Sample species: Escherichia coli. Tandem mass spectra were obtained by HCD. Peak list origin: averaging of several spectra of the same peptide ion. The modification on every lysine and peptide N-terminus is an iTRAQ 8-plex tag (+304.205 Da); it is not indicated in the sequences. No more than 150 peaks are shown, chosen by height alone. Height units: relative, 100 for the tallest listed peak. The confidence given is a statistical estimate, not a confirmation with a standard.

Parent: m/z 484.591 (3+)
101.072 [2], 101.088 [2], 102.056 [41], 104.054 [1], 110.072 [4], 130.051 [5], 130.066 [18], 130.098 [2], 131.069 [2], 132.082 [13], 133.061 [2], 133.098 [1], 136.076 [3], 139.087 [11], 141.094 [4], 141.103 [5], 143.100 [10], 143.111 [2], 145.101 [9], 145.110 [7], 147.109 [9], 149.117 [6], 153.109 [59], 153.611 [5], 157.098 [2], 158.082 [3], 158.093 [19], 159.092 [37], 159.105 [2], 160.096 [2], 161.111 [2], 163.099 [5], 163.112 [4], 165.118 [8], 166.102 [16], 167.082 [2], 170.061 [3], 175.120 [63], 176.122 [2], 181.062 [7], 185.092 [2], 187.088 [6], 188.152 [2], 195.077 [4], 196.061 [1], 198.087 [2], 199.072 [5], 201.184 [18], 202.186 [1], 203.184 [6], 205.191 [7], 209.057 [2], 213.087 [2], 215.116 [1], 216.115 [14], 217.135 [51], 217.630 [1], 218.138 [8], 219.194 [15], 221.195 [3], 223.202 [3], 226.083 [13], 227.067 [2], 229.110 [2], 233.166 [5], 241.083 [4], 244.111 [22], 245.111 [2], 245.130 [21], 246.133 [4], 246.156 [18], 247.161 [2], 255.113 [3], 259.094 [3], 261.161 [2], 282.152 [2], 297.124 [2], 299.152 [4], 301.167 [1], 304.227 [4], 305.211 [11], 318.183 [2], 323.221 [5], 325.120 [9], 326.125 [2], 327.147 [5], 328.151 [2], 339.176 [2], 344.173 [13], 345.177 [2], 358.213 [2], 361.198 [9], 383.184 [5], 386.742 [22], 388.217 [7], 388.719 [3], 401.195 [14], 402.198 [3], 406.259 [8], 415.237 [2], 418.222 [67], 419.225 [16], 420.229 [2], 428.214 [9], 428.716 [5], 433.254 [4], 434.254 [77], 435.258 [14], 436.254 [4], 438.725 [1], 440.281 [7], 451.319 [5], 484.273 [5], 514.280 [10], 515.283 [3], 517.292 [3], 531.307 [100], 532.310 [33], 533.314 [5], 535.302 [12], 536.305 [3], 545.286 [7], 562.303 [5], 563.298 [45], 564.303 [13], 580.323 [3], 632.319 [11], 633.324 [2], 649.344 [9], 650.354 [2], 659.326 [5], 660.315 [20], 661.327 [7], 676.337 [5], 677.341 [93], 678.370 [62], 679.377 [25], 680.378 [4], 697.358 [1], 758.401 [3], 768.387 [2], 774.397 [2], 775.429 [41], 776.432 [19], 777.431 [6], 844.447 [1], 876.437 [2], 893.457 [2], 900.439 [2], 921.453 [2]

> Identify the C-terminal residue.
Arginine (R)

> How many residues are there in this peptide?
Its length is 9 residues.

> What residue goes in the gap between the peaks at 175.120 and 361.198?
gap=186.078; residue=tryptophan (W); residue mass=186.079

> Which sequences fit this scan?
EENPFLGWR
Est. probability: 99%

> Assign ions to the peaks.
* 102.056 = Imm-E
* 158.093 = y1-NH3
* 159.092 = Imm-W
* 160.096 = Imm-W iso1
* 175.120 = y1
* 176.122 = y1 iso1
* 216.115 = internal-GW-CO
* 217.135 = internal-PF-CO
* 218.138 = internal-PF-CO iso1
* 233.166 = internal-FL-CO
* 244.111 = internal-GW
* 245.111 = internal-GW iso1
* 245.130 = internal-PF
* 246.133 = internal-PF iso1
* 261.161 = internal-FL
* 305.211 = cleaved tag
* 318.183 = internal-FLG
* 344.173 = y2-NH3
* 345.177 = y2-NH3 iso1
* 358.213 = internal-PFL
* 361.198 = y2
* 388.217 = y6^2
* 388.719 = y6^2 iso1
* 401.195 = y3-NH3
* 402.198 = y3-NH3 iso1
* 406.259 = a1
* 415.237 = internal-PFLG
* 418.222 = y3
* 419.225 = y3 iso1
* 420.229 = y3 iso2
* 434.254 = b1
* 435.258 = b1 iso1
* 436.254 = b1 iso2
* 514.280 = y4-NH3
* 515.283 = y4-NH3 iso1
* 531.307 = y4
* 532.310 = y4 iso1
* 533.314 = y4 iso2
* 535.302 = a2
* 536.305 = a2 iso1
* 545.286 = b2-H2O
* 563.298 = b2
* 564.303 = b2 iso1
* 649.344 = a3
* 650.354 = a3 iso1
* 659.326 = b3-H2O
* 660.315 = b3-NH3
* 661.327 = b3-NH3 iso1
* 677.341 = b3
* 678.370 = y5
* 679.377 = y5 iso1
* 680.378 = y5 iso2
* 758.401 = y6-NH3
* 774.397 = b4
* 775.429 = y6
* 776.432 = y6 iso1
* 777.431 = y6 iso2
* 893.457 = a5
* 921.453 = b5

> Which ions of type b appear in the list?
b1, b2, b3, b4 and b5.

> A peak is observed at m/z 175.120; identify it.
m/z 175.120 corresponds to y1, i.e. the last residue (R), charge 1+.